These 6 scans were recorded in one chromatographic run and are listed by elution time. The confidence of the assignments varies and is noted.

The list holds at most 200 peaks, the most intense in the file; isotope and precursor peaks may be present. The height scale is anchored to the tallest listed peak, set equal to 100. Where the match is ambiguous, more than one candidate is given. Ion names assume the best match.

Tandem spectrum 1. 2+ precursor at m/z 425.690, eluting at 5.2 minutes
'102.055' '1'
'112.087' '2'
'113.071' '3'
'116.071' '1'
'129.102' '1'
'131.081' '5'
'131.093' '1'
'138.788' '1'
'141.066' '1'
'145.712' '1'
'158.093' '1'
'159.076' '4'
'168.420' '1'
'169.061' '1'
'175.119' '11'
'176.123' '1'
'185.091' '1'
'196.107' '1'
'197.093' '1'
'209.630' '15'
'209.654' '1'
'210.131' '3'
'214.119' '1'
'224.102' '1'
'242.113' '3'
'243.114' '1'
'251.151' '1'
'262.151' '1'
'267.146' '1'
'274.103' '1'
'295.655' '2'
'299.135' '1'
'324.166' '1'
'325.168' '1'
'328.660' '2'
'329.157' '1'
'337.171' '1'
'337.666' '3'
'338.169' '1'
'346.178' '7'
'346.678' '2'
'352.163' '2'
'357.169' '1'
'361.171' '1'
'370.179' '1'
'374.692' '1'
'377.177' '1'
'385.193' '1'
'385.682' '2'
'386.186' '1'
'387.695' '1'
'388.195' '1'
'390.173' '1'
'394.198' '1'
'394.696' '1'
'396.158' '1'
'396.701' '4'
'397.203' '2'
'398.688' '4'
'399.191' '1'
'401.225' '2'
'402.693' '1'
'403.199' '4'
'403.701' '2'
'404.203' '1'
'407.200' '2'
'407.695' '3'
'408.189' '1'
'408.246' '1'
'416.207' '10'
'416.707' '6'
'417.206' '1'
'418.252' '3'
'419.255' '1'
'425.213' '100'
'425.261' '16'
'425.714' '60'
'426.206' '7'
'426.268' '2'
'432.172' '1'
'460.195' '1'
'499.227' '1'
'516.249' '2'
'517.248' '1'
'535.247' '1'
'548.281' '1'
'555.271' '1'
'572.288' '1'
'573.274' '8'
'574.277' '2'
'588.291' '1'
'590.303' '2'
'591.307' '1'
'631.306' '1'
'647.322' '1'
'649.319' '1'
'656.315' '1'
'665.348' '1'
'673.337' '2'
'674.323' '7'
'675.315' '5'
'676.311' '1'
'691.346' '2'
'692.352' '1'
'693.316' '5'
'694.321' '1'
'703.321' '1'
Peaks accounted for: no ion series assigned
Matches: unassigned
Precursor neutral mass: 849.365 Da

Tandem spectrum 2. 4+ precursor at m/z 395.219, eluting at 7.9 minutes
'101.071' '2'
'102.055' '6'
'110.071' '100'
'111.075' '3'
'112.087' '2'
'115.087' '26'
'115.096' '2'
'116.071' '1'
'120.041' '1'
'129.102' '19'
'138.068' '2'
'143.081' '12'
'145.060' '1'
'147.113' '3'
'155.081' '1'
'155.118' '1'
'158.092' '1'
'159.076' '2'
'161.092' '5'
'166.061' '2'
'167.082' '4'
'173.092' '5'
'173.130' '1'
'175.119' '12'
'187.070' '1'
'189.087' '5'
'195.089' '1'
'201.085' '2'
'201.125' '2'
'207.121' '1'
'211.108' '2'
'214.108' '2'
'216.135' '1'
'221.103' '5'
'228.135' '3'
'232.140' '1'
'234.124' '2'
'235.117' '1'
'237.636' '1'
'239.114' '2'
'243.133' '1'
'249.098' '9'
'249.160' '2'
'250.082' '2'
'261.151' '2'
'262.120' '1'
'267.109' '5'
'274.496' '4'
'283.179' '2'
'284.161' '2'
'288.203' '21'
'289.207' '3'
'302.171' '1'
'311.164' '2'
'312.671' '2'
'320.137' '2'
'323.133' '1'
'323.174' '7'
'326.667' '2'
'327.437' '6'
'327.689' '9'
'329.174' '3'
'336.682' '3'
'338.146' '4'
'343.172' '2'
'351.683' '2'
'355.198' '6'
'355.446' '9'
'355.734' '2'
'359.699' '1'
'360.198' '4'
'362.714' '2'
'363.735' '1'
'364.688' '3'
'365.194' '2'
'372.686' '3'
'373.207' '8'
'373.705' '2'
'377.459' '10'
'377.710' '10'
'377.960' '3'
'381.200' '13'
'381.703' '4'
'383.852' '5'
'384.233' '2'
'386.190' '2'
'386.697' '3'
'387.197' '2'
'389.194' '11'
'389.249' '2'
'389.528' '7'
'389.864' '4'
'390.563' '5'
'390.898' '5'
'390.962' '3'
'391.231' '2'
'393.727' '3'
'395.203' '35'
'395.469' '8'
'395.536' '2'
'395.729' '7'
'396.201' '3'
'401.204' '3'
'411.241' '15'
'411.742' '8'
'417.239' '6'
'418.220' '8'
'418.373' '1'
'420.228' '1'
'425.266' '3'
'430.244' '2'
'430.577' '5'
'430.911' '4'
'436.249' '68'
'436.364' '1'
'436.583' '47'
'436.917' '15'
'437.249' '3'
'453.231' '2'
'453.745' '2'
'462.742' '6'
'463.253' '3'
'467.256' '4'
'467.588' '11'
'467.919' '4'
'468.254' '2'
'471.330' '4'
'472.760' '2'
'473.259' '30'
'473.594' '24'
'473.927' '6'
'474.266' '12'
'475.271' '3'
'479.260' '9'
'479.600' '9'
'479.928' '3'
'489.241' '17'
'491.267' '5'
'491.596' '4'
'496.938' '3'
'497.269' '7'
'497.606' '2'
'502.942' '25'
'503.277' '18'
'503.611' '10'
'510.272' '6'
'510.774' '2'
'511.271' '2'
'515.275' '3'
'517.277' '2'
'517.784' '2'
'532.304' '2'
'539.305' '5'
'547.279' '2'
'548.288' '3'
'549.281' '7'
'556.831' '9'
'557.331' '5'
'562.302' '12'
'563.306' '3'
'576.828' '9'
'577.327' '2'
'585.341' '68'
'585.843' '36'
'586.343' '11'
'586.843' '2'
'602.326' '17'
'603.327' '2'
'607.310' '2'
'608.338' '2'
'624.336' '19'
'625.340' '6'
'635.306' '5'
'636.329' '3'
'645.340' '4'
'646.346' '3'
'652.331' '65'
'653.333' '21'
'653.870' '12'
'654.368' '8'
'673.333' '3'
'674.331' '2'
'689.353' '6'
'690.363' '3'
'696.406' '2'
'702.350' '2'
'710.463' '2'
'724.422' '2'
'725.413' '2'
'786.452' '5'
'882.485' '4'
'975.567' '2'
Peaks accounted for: y1 175.119, y2 288.203, y4^2 237.636, y7 786.452, y10^2 556.831, y11^2 585.341, y11^3 390.563, y12^2 653.870, y12^3 436.249, y12^4 327.437, y13^3 479.260, y13^4 359.699, y14^3 502.942, y14^4 377.459, b2 143.081, b6^2 262.120, y1-NH3 158.092, y11-NH3^2 576.828, a2 115.087, parent-NH3^4 390.962, int. GE-CO 159.076, int. AE-CO 173.092, int. GE 187.070, int. HG 195.089, int. AE 201.085, int. SK 216.135, int. GGI 228.135, int. EH-CO 239.114, int. EI 243.133, int. EH-H2O 249.098, int. EH 267.109, int. AEH-H2O 320.137, int. AEH 338.146, int. HGGI 365.194, int. GGIR 384.233, immonium E 102.055, immonium H 110.071, immonium R-NH3 112.087, immonium H+i 111.075, y2+i 289.207, y14^4+i 377.710, y14^4+2i 377.960, y11^3+i 390.898, y11^3+2i 391.231, y12^3+i 436.583, y12^3+2i 436.917, y12^3+3i 437.249, y14^3+i 503.277, y14^3+2i 503.611, y10^2+i 557.331, y11-NH3^2+i 577.327, y11^2+i 585.843, y11^2+2i 586.343, y11^2+3i 586.843, y12^2+i 654.368
Matches:
1. AAEHGGIRPSKGEIR (95%)
Modified residues: none | Molecular formula: C66H112N24O21 | Species: Akkermansia muciniphila | Precursor neutral mass: 1576.847 Da
Another precursor seems to contribute: TSIEQGR (2+, m/z 395.71): b2 189.087, y2 232.140, b3 302.171, y3 360.198, y4 489.241, y5 602.326, y6 689.353

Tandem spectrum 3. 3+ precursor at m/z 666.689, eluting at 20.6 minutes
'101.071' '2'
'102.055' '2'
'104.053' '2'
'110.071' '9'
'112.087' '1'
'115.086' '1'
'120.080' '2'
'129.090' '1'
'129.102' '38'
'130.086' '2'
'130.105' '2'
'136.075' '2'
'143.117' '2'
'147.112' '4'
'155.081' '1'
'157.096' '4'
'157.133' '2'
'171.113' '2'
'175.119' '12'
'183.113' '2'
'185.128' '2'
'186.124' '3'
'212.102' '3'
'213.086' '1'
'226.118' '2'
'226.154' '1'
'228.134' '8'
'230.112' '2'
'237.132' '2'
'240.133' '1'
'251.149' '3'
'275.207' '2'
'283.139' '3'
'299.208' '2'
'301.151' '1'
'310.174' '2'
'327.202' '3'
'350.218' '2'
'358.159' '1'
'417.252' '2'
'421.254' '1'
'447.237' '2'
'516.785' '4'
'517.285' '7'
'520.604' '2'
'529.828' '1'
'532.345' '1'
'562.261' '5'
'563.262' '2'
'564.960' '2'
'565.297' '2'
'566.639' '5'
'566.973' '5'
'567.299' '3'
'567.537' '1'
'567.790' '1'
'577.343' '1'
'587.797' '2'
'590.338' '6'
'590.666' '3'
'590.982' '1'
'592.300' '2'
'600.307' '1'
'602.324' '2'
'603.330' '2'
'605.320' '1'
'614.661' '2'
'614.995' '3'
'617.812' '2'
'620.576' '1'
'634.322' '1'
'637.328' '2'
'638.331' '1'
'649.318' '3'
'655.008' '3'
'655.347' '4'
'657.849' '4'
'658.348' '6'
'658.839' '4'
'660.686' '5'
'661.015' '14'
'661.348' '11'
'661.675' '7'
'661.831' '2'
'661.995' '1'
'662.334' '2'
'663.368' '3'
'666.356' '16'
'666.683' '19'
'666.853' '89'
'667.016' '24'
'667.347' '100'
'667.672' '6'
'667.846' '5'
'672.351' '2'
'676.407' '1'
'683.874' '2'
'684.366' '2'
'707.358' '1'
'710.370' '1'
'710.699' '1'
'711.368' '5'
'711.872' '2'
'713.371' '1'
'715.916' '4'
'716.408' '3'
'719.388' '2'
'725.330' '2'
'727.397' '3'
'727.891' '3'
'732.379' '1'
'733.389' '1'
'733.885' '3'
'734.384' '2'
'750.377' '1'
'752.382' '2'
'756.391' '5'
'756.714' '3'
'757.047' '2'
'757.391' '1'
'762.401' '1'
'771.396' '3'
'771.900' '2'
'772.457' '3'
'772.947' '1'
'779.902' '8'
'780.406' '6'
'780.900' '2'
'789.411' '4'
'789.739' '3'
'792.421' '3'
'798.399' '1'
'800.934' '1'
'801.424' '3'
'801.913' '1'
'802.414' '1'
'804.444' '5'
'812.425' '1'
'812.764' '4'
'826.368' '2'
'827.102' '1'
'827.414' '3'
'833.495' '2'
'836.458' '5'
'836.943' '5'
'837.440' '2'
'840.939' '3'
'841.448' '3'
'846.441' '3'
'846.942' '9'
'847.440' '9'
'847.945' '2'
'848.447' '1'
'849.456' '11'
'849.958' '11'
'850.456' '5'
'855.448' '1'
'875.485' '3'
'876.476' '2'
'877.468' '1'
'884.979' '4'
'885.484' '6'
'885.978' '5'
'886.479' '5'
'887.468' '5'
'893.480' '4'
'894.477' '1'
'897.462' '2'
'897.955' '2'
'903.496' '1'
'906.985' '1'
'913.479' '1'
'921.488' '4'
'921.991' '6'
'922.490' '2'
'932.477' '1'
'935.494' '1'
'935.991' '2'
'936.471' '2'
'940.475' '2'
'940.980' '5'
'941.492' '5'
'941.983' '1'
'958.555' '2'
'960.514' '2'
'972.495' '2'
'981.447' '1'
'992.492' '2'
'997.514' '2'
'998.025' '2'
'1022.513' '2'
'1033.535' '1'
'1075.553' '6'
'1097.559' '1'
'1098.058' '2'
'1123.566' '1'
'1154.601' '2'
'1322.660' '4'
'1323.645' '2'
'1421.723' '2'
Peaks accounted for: no ion series assigned
Matches: unknown
Precursor neutral mass: 1997.045 Da

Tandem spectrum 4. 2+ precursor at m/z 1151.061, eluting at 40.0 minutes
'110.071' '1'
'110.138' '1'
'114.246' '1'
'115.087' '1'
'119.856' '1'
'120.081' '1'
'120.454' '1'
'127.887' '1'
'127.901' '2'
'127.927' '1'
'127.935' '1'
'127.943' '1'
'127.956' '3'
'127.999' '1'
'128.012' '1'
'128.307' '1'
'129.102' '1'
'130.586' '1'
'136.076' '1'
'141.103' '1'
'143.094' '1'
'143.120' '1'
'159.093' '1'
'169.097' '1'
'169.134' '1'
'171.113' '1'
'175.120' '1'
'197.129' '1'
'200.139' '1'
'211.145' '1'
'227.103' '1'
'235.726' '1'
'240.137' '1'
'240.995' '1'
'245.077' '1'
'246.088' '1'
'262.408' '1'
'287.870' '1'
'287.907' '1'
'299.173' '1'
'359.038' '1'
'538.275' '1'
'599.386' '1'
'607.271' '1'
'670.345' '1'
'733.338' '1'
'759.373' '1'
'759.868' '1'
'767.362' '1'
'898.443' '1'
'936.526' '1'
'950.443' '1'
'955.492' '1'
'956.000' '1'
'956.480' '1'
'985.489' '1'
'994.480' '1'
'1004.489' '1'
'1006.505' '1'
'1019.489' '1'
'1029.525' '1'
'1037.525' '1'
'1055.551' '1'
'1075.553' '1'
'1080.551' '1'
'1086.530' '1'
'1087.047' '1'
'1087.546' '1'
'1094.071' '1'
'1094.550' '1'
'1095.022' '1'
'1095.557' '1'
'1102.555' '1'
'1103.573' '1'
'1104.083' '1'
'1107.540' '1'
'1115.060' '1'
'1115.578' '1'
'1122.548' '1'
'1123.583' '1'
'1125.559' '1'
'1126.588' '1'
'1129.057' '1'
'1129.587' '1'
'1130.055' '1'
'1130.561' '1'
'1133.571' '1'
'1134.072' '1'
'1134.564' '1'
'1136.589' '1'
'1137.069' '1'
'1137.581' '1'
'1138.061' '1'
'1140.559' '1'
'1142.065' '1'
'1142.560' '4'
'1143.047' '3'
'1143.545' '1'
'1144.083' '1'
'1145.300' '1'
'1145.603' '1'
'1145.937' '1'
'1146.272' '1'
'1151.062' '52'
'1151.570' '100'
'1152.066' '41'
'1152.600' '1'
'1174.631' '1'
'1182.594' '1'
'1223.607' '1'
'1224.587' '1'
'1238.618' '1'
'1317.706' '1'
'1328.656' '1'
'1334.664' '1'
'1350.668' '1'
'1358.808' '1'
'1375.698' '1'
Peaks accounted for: no ion series assigned
Matches: no reliable match
Precursor neutral mass: 2300.107 Da

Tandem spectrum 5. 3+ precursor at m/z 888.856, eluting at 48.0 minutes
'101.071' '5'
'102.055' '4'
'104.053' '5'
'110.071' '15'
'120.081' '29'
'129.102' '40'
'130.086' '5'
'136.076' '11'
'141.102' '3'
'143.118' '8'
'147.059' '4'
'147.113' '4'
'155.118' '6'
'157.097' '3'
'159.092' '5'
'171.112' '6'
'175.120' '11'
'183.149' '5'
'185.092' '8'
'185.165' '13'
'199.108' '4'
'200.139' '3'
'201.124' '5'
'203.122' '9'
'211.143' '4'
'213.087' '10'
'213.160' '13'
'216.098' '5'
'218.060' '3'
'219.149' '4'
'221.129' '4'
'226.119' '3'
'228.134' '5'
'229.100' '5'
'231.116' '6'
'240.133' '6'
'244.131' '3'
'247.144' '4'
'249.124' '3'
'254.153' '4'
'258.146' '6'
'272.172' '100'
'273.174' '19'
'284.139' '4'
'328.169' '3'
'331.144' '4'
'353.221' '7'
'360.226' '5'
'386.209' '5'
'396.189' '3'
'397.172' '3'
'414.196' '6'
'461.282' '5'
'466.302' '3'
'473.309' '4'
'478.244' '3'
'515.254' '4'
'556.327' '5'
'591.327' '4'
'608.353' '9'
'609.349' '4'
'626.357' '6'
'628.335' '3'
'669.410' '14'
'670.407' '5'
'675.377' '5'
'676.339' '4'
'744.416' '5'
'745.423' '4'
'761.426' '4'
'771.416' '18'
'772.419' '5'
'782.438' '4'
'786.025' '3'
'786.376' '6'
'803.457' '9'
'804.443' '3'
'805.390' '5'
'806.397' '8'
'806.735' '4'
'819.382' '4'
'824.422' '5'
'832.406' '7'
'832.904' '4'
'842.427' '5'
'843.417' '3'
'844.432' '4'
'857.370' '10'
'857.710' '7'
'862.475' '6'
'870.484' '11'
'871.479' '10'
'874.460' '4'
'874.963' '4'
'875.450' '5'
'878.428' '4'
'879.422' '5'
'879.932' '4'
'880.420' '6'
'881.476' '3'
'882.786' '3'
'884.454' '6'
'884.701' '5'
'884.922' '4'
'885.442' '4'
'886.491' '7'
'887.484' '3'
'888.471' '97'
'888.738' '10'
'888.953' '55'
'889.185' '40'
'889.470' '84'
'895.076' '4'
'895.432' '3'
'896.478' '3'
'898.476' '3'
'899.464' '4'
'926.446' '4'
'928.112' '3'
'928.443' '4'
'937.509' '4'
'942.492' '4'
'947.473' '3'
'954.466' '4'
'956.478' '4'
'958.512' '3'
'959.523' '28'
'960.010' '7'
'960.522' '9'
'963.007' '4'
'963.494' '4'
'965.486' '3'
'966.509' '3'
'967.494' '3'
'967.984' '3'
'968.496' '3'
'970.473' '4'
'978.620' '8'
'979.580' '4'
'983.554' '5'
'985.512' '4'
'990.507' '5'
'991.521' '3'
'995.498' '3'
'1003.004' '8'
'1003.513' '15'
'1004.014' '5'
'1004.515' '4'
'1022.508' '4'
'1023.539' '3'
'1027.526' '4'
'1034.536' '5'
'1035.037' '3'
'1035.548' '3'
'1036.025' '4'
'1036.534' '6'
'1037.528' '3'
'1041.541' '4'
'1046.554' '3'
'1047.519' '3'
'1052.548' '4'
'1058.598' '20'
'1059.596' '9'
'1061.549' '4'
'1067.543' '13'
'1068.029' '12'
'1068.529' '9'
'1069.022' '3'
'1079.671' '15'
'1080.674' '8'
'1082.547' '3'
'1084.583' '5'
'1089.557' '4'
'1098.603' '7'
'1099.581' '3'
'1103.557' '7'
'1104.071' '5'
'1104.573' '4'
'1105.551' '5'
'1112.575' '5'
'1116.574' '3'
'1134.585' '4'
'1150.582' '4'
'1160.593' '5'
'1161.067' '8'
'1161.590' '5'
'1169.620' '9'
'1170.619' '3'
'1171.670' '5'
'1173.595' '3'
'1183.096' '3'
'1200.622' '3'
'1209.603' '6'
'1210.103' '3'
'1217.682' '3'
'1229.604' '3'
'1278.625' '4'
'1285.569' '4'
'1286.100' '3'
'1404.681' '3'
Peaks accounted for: no ion series assigned
Matches: unassigned
Precursor neutral mass: 2663.546 Da
A peptide near this m/z would explain some peaks: KALGWIPLVTPTSQIVGVQAMLNVK (3+, m/z 888.52): y1 147.113, b2 200.139, y3 360.226, y4 473.309, b5 556.327, b6 669.410, b9 978.620, y10 1058.598

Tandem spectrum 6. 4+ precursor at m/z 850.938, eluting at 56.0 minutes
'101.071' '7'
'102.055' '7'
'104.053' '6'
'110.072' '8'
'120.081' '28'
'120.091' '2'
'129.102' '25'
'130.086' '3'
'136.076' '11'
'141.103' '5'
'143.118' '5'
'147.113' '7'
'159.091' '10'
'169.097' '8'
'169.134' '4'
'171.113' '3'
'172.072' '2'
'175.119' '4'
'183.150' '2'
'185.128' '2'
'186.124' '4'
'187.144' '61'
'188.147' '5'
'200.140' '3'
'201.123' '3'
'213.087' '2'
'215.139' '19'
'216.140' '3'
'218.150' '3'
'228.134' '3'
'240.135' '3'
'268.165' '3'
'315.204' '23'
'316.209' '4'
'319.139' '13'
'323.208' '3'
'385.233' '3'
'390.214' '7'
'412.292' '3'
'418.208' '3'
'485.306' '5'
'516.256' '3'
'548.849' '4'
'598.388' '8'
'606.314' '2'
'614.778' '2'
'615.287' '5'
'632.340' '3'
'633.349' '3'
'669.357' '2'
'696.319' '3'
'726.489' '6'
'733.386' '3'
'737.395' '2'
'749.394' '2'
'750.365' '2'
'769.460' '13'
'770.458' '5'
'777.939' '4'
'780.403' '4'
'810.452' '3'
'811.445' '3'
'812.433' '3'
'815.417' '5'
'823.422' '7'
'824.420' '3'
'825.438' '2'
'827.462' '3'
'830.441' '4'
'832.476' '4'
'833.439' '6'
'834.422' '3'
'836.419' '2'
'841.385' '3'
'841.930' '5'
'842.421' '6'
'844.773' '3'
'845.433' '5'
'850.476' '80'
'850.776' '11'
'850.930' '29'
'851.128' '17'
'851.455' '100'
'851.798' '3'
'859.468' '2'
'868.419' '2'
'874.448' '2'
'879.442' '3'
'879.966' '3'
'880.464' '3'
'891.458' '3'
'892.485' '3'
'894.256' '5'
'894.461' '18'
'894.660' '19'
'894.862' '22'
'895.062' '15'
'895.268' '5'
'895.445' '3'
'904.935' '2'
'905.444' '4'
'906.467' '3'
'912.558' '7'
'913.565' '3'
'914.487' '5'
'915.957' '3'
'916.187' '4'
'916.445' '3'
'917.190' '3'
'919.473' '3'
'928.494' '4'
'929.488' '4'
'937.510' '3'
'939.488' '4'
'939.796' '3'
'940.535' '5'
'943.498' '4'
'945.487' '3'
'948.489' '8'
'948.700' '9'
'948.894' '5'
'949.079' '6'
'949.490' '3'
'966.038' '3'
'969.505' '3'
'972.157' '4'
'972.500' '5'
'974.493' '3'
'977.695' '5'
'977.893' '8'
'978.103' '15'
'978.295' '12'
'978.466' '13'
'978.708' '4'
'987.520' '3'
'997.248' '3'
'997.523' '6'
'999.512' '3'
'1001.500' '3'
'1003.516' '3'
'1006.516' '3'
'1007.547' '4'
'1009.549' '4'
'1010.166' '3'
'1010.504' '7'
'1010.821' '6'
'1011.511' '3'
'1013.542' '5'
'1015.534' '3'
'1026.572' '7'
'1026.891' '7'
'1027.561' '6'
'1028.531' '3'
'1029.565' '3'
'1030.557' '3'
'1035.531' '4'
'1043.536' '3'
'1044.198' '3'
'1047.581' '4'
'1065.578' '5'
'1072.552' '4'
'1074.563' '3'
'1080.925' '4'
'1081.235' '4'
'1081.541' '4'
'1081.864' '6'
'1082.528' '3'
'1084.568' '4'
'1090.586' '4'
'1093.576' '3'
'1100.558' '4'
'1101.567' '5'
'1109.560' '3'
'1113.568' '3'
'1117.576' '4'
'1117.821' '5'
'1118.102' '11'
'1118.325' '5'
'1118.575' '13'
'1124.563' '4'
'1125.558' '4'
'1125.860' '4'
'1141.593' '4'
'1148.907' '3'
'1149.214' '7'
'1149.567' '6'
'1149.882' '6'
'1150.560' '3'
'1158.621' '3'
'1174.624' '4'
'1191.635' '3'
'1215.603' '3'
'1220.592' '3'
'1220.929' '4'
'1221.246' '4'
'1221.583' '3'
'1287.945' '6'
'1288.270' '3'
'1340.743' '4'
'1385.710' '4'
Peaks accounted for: no ion series assigned
Matches: none found
Precursor neutral mass: 3399.723 Da

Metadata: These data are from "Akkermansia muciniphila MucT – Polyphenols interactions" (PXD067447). The sample was sourced from Akkermansia muciniphila ATCC BAA-835. The sample: strain: MucT (ATCC BAA-835); material: cells; medium: basal medium; treatment: vehicle control; time: 21 h. Proteins were subjected to digestion with trypsin. The instrument was Orbitrap Exploris 480, and the fragmentation method was HCD.